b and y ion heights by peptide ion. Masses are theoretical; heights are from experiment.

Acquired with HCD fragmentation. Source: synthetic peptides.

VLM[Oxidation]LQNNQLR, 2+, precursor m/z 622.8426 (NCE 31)
<peaks>
mz 175.119 I 240 ann y_1
mz 213.160 I 360 ann b_2
mz 288.203 I 110 ann y_2
mz 360.195 I 509 ann b_3
mz 416.262 I 60 ann y_3
mz 473.279 I 60 ann b_4
mz 516.766 I 250 ann y_8^2+
mz 530.305 I 200 ann y_4
mz 573.308 I 120 ann y_9^2+
mz 601.338 I 30 ann b_5
mz 644.347 I 539 ann y_5
mz 772.406 I 799 ann y_6
mz 885.490 I 999 ann y_7
mz 1032.526 I 470 ann y_8
</peaks>

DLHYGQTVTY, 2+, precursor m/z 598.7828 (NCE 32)
<peaks>
mz 182.081 I 769 ann y_1
mz 229.118 I 20 ann b_2
mz 283.129 I 999 ann y_2
mz 357.664 I 20 ann b_6^2+
mz 366.177 I 539 ann b_3
mz 408.188 I 50 ann b_7^2+
mz 508.246 I 120 ann b_9^2+
mz 529.241 I 270 ann b_4
mz 586.262 I 160 ann b_5
mz 668.325 I 30 ann y_6
mz 714.321 I 340 ann b_6
mz 815.368 I 490 ann b_7
mz 914.437 I 180 ann b_8
mz 1015.484 I 80 ann b_9
</peaks>

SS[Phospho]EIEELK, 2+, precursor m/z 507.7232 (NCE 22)
<peaks>
mz 147.113 I 420 ann y_1
mz 255.038 I 360 ann b_2
mz 260.197 I 989 ann y_2
mz 384.080 I 80 ann b_3
mz 389.239 I 340 ann y_3
mz 464.207 I 50 ann y_7^2+
mz 497.164 I 100 ann b_4
mz 518.282 I 989 ann y_4
mz 631.366 I 999 ann y_5
mz 755.250 I 70 ann b_6
mz 760.409 I 559 ann y_6
mz 927.407 I 90 ann y_7
</peaks>

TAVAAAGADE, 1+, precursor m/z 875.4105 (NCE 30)
<peaks>
mz 148.060 I 71 ann y_1
mz 173.092 I 458 ann b_2
mz 263.087 I 646 ann y_2
mz 272.160 I 987 ann b_3
mz 334.124 I 141 ann y_3
mz 343.198 I 881 ann b_4
mz 391.146 I 306 ann y_4
mz 414.235 I 999 ann b_5
mz 462.183 I 681 ann y_5
mz 485.272 I 599 ann b_6
mz 533.220 I 364 ann y_6
mz 542.293 I 717 ann b_7
mz 604.257 I 259 ann y_7
mz 613.330 I 223 ann b_8
mz 703.326 I 94 ann y_8
</peaks>

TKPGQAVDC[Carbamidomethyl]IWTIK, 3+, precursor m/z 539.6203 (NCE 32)
<peaks>
mz 147.113 I 290 ann y_1
mz 230.150 I 579 ann b_2
mz 256.645 I 80 ann b_5^2+
mz 260.197 I 250 ann y_2
mz 274.166 I 20 ann y_4^2+
mz 292.164 I 170 ann b_6^2+
mz 327.203 I 20 ann b_3
mz 330.708 I 20 ann y_5^2+
mz 361.245 I 480 ann y_3
mz 399.211 I 20 ann b_8^2+
mz 410.723 I 70 ann y_6^2+
mz 468.236 I 40 ann y_7^2+
mz 479.227 I 10 ann b_9^2+
mz 512.283 I 110 ann b_5
mz 547.324 I 899 ann y_4
mz 583.320 I 599 ann b_6
mz 617.318 I 20 ann y_10^2+
mz 660.408 I 370 ann y_5
mz 682.388 I 60 ann b_7
mz 694.356 I 250 ann y_12^2+
mz 758.403 I 30 ann y_13^2+
mz 797.415 I 90 ann b_8
mz 820.439 I 380 ann y_6
mz 935.466 I 999 ann y_7
mz 957.446 I 90 ann b_9
mz 1034.534 I 170 ann y_8
mz 1070.530 I 30 ann b_10
mz 1105.571 I 100 ann y_9
mz 1290.651 I 60 ann y_11
</peaks>

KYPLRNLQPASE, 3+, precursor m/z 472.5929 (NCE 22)
<peaks>
mz 148.060 I 330 ann y_1
mz 235.092 I 539 ann y_2
mz 292.166 I 50 ann b_2
mz 403.182 I 200 ann y_4
mz 443.269 I 30 ann b_7^2+
mz 507.298 I 749 ann b_8^2+
mz 555.825 I 80 ann b_9^2+
mz 591.343 I 999 ann b_10^2+
mz 634.859 I 559 ann b_11^2+
mz 1013.589 I 30 ann b_8
</peaks>

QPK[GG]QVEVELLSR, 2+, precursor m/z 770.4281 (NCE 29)
<peaks>
mz 175.119 I 210 ann y_1
mz 262.151 I 230 ann y_2
mz 375.235 I 250 ann y_3
mz 468.257 I 150 ann b_3
mz 488.319 I 270 ann y_4
mz 617.362 I 490 ann y_5
mz 657.872 I 270 ann y_10^2+
mz 706.399 I 340 ann y_11^2+
mz 716.430 I 430 ann y_6
mz 845.473 I 999 ann y_7
mz 944.541 I 899 ann y_8
mz 1072.600 I 569 ann y_9
mz 1314.738 I 280 ann y_10
</peaks>

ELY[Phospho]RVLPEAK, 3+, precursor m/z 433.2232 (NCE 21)
<peaks>
mz 147.113 I 10 ann y_1
mz 218.150 I 140 ann y_2
mz 222.626 I 110 ann y_4^2+
mz 279.168 I 10 ann y_5^2+
mz 347.193 I 20 ann y_3
mz 371.170 I 20 ann b_5^2+
mz 427.712 I 30 ann b_6^2+
mz 444.245 I 999 ann y_4
mz 528.268 I 110 ann y_8^2+
mz 557.329 I 50 ann y_5
mz 584.810 I 30 ann y_9^2+
mz 741.333 I 20 ann b_5
</peaks>

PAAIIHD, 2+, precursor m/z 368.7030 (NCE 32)
<peaks>
mz 169.097 I 200 ann b_2
mz 240.134 I 270 ann b_3
mz 271.104 I 999 ann y_2
mz 302.184 I 20 ann b_6^2+
mz 353.218 I 210 ann b_4
mz 384.188 I 180 ann y_3
mz 466.302 I 30 ann b_5
mz 497.272 I 40 ann y_4
mz 568.309 I 110 ann y_5
mz 639.346 I 160 ann y_6
</peaks>